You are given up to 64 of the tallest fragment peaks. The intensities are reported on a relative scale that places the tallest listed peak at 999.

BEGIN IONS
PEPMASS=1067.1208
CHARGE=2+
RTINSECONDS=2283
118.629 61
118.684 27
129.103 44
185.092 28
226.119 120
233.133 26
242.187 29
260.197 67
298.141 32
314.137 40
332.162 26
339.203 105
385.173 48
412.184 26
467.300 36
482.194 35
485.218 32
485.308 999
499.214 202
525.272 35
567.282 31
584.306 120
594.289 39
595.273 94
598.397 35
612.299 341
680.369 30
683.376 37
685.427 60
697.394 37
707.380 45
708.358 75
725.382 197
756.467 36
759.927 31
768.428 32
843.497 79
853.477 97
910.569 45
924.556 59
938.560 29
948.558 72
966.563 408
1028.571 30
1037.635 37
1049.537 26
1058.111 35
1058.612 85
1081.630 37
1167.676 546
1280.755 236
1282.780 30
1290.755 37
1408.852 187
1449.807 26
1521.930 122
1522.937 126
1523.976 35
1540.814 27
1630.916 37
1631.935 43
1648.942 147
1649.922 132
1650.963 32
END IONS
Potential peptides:
1) SPEANIIKLPNISASIPQLK (0.99)
Monoisotopic mass: 2132.2205 Da
Cleavages seen: 14 of 19
Neutral mass: 2132.227 Da
Order taken from the database: S1-P2, P10-I12, P17-Q18, L19-K20
Assigned peaks:
y2 260.197
y4 485.308
y5 598.397
y6 685.427
y7 756.467
y8 843.497
y11 1167.676
y12 1280.755
y13 1408.852
y14 1521.930
y17^2 910.569
b2 185.092
b3 314.137
b4 385.173
b5 499.214
b6 612.299
b7 725.382
b8 853.477
b9 966.563
b12 1290.755
b15^2 768.428
b16 1648.942
y1-18 129.103
y2-18 242.187
y4-18 467.300
y9-18 938.560
b5-17 482.194
b6-18 594.289
b6-17 595.273
b7-18 707.380
b7-17 708.358
b9-18 948.558
b16-18 1630.916
a6 584.306
a7 697.394
parent-18^2 1058.111
parent-17^2 1058.612
int(PQ) 226.119
int(PEA) 298.141
int(IPQ) 339.203
int(PEAN) 412.184
y14 13C 1522.937

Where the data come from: Species in the dataset: Cellulophaga lytica and Pseudosulfitobacter pseudonitzschiae. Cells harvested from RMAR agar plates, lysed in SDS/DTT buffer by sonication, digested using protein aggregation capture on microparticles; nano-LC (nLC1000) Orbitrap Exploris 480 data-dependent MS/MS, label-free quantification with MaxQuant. Sample details: material: cells from agar colonies; medium: RMAR agar (1.2% agar). Digest: trypsin. Spectra were acquired by HCD fragmentation; the instrument was Orbitrap Exploris 480.